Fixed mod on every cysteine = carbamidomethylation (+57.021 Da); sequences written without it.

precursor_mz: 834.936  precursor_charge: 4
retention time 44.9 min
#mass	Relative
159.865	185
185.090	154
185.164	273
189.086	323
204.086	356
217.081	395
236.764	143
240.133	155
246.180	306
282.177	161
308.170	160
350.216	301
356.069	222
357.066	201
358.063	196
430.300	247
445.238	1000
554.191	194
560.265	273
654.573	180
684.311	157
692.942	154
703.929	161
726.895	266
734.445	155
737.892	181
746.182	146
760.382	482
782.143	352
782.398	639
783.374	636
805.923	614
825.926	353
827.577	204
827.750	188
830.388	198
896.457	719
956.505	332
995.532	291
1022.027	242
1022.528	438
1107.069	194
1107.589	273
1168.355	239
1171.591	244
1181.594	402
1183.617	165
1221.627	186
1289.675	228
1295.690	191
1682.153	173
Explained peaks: y5+ 445.238, y6+ 560.265, y8+ 760.382, y13+ 1289.675, y16++ 805.923, y19++ 956.505, y20++ 1022.027, y22++ 1107.069, y23++ 1171.591, b3+ 350.216, b7+ 783.374, b8+ 896.457, b9+ 995.532, b11+ 1181.594, a2+ 185.164, internal-PS 185.090, internal-VHA 308.170, y20++ M+1 1022.528
Best hit: VIHDNFGIVEGLMTTVHAITATQKTVDGPSGK
Confidence in the match: 90%
Other possibilities: nothing close
Elemental formula: C146H238N40O47S
Calculated monoisotopic mass: 3335.7184 Da
Neutral mass: 3335.715 Da
Stretches of unproven order: V1-H3, D4-G7, T14-V16, H17-I19, T20-K24, T25-V26, G28-K32

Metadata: Protease: trypsin. Precursor fragmentation: HCD.